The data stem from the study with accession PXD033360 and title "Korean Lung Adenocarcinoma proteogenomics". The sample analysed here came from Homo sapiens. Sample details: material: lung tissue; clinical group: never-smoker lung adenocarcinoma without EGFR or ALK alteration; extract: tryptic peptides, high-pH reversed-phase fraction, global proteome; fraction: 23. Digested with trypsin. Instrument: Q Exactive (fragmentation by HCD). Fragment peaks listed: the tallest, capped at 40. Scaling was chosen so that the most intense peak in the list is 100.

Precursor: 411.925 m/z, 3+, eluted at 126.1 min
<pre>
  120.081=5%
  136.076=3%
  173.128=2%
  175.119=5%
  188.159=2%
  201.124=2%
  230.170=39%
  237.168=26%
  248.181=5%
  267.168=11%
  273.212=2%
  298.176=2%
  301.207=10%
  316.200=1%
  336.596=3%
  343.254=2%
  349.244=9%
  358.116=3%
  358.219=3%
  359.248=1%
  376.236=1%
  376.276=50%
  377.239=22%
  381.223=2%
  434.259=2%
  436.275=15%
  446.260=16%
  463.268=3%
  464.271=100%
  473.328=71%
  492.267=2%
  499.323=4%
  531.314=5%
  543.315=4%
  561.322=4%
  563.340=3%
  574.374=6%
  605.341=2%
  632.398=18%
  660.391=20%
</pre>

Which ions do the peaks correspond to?
y(1) +K[TMT6plex]: 376.276
y(2) +P: 473.328
y(2)^2+: 237.168
y(3) +T: 574.374
b(1) +[TMT6plex]-F: 377.239
b(2) +S: 464.271
b(3) +P: 561.322
b(4) +V: 660.391
y(1)-NH3: 359.248
b(2)-H2O: 446.260
b(3)-H2O: 543.315
a(1): 349.244
a(2): 436.275
a(4): 632.398
int. VT-CO: 173.128
int. VT: 201.124
int. PVT: 298.176
F immonium: 120.081
intact tag: 230.170

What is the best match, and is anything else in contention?
[TMT6plex]-FSPVTPK[TMT6plex] [0.99]

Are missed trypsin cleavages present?
It has none.

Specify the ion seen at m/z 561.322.
The peak at m/z 561.322 belongs to b(3), i.e. the first 3 residues (FSP), charge 1+.